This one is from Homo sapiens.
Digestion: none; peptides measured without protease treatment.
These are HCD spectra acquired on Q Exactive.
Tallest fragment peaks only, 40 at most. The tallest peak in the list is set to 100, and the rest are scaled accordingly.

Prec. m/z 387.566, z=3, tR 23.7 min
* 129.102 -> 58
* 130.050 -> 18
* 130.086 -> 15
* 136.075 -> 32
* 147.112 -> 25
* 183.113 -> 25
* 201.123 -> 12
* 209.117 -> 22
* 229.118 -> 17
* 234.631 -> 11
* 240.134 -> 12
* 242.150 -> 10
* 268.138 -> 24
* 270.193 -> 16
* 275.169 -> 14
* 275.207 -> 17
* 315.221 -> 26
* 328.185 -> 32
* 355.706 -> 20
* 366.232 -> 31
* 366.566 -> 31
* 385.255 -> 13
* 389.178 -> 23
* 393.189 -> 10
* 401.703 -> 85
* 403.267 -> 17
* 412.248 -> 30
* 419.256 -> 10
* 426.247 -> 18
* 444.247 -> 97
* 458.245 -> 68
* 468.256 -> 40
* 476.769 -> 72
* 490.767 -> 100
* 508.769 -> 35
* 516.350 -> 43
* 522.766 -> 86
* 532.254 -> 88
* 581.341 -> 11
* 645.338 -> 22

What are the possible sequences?
RLM[+15.9949]DLLQKK
Probability: 0.99

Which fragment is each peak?
b4 = 532.254; y1-H2O = 129.102; y4 = 516.350; b4-CH4SO = 468.256; prec-CH4SO+++ M+1 = 366.566; prec-CH4SO+++ = 366.232; y5++ = 315.221; y1 = 147.112; b5 = 645.338; b3++ = 209.117; y2 = 275.207; y3 = 403.267; b2 = 270.193; y1-NH3 = 130.086; y3-H2O = 385.255; b5-CH4SO = 581.341

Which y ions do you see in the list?
y1, y2, y3, y4 and y5.

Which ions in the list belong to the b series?
b2, b3, b4 and b5.